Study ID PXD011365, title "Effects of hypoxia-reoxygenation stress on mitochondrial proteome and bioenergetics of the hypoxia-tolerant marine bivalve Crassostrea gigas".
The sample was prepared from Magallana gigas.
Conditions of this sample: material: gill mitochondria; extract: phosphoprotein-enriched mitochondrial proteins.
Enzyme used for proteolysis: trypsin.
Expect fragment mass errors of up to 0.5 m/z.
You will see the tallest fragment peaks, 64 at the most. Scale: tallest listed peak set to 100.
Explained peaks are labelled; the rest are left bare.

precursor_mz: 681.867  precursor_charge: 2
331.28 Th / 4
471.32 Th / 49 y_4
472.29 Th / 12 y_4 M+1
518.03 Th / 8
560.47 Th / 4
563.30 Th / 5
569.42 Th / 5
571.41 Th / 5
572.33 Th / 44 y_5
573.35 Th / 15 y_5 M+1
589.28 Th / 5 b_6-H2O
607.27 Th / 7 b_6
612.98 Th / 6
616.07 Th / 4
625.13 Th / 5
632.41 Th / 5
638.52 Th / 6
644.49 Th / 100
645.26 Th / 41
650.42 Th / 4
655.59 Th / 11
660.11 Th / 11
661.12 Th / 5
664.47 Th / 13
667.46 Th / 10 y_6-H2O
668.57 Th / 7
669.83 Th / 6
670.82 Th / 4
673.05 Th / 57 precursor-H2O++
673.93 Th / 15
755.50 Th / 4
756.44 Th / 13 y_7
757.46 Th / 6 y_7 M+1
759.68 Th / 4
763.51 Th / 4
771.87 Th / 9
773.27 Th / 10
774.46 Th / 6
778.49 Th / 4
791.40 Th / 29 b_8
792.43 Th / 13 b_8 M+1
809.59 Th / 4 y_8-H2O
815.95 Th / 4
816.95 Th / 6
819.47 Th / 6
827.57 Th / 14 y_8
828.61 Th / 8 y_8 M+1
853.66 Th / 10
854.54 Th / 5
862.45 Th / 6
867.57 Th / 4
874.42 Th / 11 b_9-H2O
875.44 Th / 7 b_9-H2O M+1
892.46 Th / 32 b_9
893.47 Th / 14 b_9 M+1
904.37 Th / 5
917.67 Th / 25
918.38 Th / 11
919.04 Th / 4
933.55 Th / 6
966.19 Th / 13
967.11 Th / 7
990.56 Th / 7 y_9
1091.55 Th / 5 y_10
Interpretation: DGVTYAALTPNLK [99%]
Molecular formula: C61H99N15O20 | Matched intensity: 46% | Backbone bonds with an ion: 6 of 12 | Order not fixed by the main ion series: D1-V3, A7-L8, P10-K13